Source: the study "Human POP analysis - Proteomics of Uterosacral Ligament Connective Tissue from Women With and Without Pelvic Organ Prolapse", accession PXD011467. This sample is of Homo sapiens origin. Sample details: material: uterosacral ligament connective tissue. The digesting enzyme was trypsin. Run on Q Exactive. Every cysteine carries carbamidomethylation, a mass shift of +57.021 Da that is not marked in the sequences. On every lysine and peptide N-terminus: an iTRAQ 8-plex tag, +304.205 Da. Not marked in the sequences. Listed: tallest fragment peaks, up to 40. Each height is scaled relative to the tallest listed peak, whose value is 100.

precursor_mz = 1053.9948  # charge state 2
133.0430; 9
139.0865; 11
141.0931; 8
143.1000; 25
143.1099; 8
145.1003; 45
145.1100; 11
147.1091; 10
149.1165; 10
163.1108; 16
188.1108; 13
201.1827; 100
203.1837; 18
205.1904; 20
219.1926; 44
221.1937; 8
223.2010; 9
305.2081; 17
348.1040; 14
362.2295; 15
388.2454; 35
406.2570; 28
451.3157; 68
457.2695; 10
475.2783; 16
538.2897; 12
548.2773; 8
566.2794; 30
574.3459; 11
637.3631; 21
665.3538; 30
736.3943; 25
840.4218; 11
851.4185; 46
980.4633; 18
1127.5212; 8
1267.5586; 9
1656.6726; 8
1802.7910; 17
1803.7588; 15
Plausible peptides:
  TCVADESAENCDK	0.99
Mods: only the fixed ones; Monoisotopic mass: 2105.9819 Da; Error: -3.2 ppm; Intensity explained: 41%; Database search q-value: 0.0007; Protein: Albumin (ALB, P02768); Position in protein: 76-88; Species: Homo sapiens
Peak identities: 451.32 = y1 | 840.42 = y4 | 1127.52 = y7 | 406.26 = b1 | 566.28 = b2 | 665.35 = b3 | 736.39 = b4 | 851.42 = b5 | 980.46 = b6 | 1267.56 = b9 | 1656.67 = b12 | 548.28 = b2-H2O | 538.29 = a2 | 637.36 = a3 | 133.04 = Imm-C(cam) | 305.21 = tag ion